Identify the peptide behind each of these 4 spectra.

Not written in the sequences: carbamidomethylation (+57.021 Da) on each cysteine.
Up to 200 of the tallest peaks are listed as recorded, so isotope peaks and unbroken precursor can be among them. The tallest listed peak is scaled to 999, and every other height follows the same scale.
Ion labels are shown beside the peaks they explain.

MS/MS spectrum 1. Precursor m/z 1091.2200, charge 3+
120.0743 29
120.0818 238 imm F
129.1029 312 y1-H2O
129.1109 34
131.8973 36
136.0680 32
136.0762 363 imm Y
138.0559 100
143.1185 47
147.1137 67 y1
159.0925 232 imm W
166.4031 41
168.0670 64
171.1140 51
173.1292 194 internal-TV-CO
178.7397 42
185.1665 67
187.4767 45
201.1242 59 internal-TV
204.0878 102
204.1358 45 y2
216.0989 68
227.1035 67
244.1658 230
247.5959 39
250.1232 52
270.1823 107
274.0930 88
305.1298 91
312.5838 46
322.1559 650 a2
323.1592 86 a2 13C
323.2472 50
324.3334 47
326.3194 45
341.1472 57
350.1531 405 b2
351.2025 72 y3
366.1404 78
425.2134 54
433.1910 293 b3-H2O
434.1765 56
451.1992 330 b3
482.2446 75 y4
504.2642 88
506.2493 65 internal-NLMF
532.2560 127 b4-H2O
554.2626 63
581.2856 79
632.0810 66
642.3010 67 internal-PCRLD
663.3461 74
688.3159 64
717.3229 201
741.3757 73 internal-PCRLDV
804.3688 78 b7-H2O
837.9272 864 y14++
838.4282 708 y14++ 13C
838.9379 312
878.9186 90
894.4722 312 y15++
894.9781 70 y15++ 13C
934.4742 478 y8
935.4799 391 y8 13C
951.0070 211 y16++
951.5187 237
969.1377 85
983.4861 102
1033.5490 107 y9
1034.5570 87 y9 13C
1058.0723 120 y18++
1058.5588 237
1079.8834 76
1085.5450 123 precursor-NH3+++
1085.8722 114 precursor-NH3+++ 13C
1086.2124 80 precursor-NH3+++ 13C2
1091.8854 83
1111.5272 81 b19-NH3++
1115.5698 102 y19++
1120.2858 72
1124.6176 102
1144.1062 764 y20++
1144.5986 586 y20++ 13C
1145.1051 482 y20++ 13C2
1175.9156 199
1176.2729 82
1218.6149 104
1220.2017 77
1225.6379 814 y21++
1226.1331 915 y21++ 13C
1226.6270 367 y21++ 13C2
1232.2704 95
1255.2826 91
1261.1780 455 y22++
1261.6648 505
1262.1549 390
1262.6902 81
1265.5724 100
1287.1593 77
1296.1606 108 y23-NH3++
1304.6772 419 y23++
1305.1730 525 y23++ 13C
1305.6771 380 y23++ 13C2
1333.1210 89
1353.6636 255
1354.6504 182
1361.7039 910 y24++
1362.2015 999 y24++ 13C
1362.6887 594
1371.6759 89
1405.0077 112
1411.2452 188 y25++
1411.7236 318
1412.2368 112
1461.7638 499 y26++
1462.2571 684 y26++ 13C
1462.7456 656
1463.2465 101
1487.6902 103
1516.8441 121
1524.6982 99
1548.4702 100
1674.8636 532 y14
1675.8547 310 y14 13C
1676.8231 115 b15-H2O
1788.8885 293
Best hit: WYTVNSAYGDTIIIPCRLDVPQNLMFGK, high
Bond coverage: 18 of 27
Precursor neutral mass: 3270.638 Da

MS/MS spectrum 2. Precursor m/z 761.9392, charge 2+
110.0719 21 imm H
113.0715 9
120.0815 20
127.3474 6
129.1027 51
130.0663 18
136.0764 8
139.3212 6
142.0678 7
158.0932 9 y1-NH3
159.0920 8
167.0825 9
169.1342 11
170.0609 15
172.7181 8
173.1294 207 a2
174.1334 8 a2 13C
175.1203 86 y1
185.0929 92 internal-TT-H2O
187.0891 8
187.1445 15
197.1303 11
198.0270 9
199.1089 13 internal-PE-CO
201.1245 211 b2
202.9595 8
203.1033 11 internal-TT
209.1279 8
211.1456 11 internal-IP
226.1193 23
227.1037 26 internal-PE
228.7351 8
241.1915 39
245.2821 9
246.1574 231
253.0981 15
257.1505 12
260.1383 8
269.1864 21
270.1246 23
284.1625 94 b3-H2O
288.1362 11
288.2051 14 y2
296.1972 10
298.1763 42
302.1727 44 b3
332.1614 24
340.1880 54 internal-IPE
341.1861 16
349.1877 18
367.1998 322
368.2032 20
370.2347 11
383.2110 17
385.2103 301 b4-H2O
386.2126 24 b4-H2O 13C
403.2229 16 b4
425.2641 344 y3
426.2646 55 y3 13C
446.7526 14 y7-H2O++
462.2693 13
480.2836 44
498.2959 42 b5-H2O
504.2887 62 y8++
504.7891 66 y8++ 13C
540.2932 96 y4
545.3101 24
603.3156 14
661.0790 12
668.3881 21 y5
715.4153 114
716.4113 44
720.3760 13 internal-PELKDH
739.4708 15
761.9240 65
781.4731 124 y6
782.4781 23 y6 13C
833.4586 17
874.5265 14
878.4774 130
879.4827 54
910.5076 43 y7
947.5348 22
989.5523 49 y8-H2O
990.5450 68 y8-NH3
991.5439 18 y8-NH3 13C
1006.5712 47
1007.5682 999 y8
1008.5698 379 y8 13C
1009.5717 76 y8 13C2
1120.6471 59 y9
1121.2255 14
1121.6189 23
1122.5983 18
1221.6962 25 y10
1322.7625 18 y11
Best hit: SLTTIPELKDHLR, high
Bond coverage: 11 of 12
Precursor neutral mass: 1521.864 Da
Probably mixed in: WTLDKYGILADAR/2 at m/z 761.41, with y2 at 246.16 | b2 at 288.14 | y5 at 545.31 | y7 at 715.42 | y8 at 878.48 | y9 at 1006.57

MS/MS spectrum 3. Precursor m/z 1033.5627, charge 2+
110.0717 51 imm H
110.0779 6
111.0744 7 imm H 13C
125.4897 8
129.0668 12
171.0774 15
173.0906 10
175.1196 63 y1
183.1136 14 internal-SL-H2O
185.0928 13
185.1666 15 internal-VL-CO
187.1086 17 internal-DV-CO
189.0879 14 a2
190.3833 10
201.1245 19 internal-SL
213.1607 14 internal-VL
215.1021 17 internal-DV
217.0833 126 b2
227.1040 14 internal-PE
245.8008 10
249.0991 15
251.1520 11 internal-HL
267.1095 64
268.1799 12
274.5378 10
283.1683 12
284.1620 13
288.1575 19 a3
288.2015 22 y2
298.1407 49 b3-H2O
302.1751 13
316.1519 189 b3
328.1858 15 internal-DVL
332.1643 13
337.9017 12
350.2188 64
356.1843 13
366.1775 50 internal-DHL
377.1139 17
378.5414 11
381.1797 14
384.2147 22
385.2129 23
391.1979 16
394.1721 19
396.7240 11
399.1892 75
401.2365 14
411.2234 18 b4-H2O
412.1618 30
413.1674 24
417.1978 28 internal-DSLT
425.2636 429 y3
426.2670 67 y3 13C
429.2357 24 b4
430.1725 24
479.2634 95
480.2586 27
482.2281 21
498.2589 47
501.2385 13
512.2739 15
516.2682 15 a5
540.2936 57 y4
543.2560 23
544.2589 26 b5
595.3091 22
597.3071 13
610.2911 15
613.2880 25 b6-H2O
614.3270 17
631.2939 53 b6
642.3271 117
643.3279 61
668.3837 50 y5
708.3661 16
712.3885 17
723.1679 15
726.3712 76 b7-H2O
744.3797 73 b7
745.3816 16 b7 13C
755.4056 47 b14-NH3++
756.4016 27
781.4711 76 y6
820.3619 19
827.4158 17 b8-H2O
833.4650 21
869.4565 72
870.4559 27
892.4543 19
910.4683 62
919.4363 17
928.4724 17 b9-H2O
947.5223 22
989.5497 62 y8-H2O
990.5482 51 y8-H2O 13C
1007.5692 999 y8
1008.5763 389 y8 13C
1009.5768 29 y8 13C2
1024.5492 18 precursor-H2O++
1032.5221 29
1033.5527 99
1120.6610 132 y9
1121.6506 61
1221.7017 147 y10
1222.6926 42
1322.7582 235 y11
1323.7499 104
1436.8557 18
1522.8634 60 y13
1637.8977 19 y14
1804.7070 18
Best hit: TDVLDSLTTIPELKDHLR, high
Bond coverage: 15 of 17
Precursor neutral mass: 2065.111 Da

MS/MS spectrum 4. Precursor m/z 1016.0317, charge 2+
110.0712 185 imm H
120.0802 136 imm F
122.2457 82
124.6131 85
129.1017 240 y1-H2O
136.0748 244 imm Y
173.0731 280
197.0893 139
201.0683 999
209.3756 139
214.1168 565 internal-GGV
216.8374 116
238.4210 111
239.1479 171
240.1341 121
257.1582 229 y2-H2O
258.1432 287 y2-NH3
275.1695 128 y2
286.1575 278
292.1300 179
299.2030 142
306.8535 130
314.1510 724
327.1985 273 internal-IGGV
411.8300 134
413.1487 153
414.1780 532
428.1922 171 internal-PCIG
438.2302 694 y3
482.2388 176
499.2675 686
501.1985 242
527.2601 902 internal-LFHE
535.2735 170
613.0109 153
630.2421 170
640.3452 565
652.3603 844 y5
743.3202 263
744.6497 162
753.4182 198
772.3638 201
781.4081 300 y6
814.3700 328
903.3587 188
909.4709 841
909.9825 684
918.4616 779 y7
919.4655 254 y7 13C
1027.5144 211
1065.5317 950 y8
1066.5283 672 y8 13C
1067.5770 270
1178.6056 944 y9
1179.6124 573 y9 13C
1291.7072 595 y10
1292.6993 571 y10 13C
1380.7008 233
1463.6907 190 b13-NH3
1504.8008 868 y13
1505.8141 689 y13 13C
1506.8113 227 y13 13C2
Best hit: [+42.0106]-NPCIGGVILFHETLYQK, fairly high
Bond coverage: 9 of 16
Precursor neutral mass: 2030.049 Da

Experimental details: Origin (species): Homo sapiens. Fragmentation was done with HCD.